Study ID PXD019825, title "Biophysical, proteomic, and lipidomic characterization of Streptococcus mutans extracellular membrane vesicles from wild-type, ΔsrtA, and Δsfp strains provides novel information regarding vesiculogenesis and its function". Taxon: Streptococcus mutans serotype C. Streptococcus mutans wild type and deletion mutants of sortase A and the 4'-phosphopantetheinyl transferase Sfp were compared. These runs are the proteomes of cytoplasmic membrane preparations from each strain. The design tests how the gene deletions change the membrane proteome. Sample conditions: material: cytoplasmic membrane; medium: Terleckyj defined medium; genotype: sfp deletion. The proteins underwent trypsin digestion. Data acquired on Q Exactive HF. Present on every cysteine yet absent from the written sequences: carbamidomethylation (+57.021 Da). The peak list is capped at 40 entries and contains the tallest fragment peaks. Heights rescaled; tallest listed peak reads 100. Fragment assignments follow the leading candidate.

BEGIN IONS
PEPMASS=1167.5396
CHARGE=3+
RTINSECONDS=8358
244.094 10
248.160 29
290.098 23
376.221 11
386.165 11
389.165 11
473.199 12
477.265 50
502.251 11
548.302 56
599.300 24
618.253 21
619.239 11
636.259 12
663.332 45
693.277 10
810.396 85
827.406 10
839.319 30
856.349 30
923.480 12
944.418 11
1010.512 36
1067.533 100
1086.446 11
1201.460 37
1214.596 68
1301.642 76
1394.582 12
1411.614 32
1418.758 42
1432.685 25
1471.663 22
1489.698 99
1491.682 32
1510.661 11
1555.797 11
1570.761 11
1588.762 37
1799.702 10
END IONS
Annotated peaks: 248.160 -> y(2), 376.221 -> y(3), 477.265 -> y(4), 548.302 -> y(5), 663.332 -> y(6), 810.396 -> y(7), 923.480 -> y(8), 1010.512 -> y(9), 1067.533 -> y(10), 1214.596 -> y(11), 1301.642 -> y(12), 1432.685 -> y(13), 1489.698 -> y(14), 1588.762 -> y(15), 386.165 -> b(4), 473.199 -> b(5), 636.259 -> b(6), 693.277 -> b(7), 856.349 -> b(8), 1086.446 -> b(10), 1201.460 -> b(11), 1411.614 -> b(13), 1510.661 -> b(14), 599.300 -> y(11)-NH3²⁺, 1471.663 -> y(14)-H2O, 1570.761 -> y(15)-H2O, 618.253 -> b(6)-H2O, 619.239 -> b(6)-NH3, 839.319 -> b(8)-NH3, 1394.582 -> b(13)-NH3, 244.094 -> internal-NE, 290.098 -> internal-SSD, 389.165 -> internal-VSSD
Match: AANESYGYTEDPIVSSDIVGMSFGSLFDATQTK
Confidence: confident, 99%
Other candidates: none
Precursor mass error: -0.2 ppm
Share of listed intensity explained: 89%
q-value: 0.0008
Precursor neutral mass: 3499.597 Da
Termini: one end was not made by the enzyme
Residues the ladder does not order: A1-E4, T9-E10, P12-I13, S15-I18, T32-K33